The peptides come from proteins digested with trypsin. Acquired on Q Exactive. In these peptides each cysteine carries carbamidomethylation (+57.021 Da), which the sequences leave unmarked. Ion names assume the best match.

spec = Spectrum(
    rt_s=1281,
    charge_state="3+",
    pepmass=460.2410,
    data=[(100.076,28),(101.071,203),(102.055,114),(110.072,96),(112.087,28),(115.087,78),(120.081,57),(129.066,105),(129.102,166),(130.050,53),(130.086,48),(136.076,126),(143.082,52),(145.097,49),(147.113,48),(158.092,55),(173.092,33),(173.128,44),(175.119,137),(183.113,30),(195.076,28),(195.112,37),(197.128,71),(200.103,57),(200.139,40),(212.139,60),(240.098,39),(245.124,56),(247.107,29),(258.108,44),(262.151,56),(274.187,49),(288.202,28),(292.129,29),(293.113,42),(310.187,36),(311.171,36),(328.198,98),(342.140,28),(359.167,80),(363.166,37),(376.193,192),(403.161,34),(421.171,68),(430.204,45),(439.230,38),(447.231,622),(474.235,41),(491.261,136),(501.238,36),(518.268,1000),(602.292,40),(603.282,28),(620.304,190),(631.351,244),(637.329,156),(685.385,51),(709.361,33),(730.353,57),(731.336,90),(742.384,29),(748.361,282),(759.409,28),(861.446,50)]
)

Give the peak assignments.
mz,ion
175.119,y1
262.151,y2
376.193,y3
447.231,y4
518.268,y5
631.351,y6
759.409,y7
200.139,b2
328.198,b3
491.261,b4
620.304,b5
748.361,b6
861.446,b7
158.092,y1-NH3
245.124,y2-NH3
359.167,y3-NH3
430.204,y4-NH3
501.238,y5-NH3
742.384,y7-NH3
183.113,b2-NH3
310.187,b3-H2O
311.171,b3-NH3
474.235,b4-NH3
602.292,b5-H2O
603.282,b5-NH3
730.353,b6-H2O
731.336,b6-NH3
115.087,AA-CO internal
143.082,AA internal
200.103,AQ internal
240.098,EQ-H2O internal
258.108,EQ internal
292.129,QY internal
293.113,YE internal
363.166,AQY internal
403.161,QYE-H2O internal
421.171,QYE internal
101.071,immonium Q
102.055,immonium E
112.087,immonium R-NH3
136.076,immonium Y

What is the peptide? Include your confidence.
KAQYEQIAANSR
Confidence: 0.99

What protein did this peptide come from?
Keratin 5 (LOC115584555, A0A671UA90), residues 331 to 342.

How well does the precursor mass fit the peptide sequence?
The calculated m/z equals 460.2406; accordingly, the error equals +0.8 ppm.

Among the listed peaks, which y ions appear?
y1, y2, y3, y4, y5, y6 and y7.